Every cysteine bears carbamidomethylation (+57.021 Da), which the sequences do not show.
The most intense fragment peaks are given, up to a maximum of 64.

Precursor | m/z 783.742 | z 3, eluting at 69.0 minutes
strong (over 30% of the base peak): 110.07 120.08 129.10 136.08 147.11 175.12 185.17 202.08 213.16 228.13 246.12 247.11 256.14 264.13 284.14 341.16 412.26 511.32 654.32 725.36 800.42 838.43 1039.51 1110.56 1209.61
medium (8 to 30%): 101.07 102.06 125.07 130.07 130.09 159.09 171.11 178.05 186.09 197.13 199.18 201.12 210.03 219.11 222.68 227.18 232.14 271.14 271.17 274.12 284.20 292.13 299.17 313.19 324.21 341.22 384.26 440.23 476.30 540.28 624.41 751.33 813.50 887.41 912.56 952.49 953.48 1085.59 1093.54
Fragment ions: Y immonium 136.08, y1 175.12, a2 185.17, b2 213.16, internal GAV 228.13, b3 284.20, internal NIA 299.17, internal LAGA 313.19, b4 341.22, a5 384.26, b5 412.26, b6 511.32, y4 540.28, b7 624.41, y5 654.32, y6 725.36, y8 952.49, y9 1039.51, y10-NH3 1093.54, y10 1110.56, y11 1209.61
Suggested sequence: VLAGAVIGDGQ(+0.98)SAVASNIANTTYR (medium) / VLAGAVIGDGQSAVASNIANTTYR isolated at M+1 (very low)
From protein: Activating molecule in BECN1-regulated autophagy protein 1 (AMBRA1, Q9C0C7) | Position in protein: 838-861 | Organism: Homo sapiens | Precursor neutral mass: 2348.204 Da

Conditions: Biological source: Homo sapiens. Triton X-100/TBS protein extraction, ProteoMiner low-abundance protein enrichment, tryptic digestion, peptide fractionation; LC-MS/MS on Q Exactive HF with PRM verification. The sample: material: colon tissue; method: LC-MS/MS, Q Exactive HF. For digestion, trypsin was used. Ion dissociation was performed by HCD.